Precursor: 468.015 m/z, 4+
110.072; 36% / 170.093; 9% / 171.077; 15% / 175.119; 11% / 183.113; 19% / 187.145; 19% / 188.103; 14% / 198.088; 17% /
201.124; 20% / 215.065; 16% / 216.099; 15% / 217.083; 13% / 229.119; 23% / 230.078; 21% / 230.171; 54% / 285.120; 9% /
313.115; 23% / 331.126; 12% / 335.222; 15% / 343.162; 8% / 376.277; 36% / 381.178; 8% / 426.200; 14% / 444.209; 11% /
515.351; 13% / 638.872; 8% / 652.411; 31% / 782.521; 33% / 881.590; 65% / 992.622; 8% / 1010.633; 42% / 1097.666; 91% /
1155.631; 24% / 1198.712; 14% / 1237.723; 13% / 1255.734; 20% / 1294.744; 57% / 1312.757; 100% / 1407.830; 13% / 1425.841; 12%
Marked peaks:
- H immonium, 110.072
- internal NT-CO, 188.103
- internal NT-H2O, 198.088
- a2, 201.124
- internal NT, 216.099
- internal SE, 217.083
- b2, 229.119
- internal DN, 230.078
- tag ion, 230.171
- internal DNT-H2O, 313.115
- internal DNT, 331.126
- y3++, 335.222
- b3, 343.162
- y1, 376.277
- b4-H2O, 426.200
- b4, 444.209
- y2-NH3, 515.351
- y3-NH3, 652.411
- y4, 782.521
- y5, 881.590
- y6-H2O, 992.622
- y6, 1010.633
- y7, 1097.666
- y8, 1198.712
- y9-H2O, 1237.723
- y9, 1255.734
- y10-H2O, 1294.744
- y10, 1312.757
- y11-H2O, 1407.830
- y11, 1425.841
Top hit: LDNTLGGTSEVIHRK[+229.1629] - 0.99
Backbone bonds with an ion: 12 of 14 | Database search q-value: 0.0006 | Source protein: Paired amphipathic helix protein Sin3a (SIN3A, Q96ST3) | Precursor neutral mass: 1868.031 Da | Residues whose order the peaks leave open: L1-D2, H13-R14

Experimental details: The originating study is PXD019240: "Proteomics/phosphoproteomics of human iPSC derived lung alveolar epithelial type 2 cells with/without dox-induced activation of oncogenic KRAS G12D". The sample was taken from Homo sapiens. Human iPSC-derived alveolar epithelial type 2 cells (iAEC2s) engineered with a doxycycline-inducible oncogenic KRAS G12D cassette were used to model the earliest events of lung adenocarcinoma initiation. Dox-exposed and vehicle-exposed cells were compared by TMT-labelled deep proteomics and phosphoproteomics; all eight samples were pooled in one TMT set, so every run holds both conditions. Conditions of this sample: strain: iPSC line with NKX2-1 GFP and SFTPC tdTomato reporters; material: iPSC-derived alveolar epithelial type 2 cells; genotype: doxycycline-inducible KRAS G12D in AAVS1; extract: whole proteome; tmt mix: doxycycline vs vehicle. Digestion of the proteins employed trypsin. Acquisition was done on Q Exactive HF-X. Fragments with a clear isotope pattern were recalculated as singly charged ions.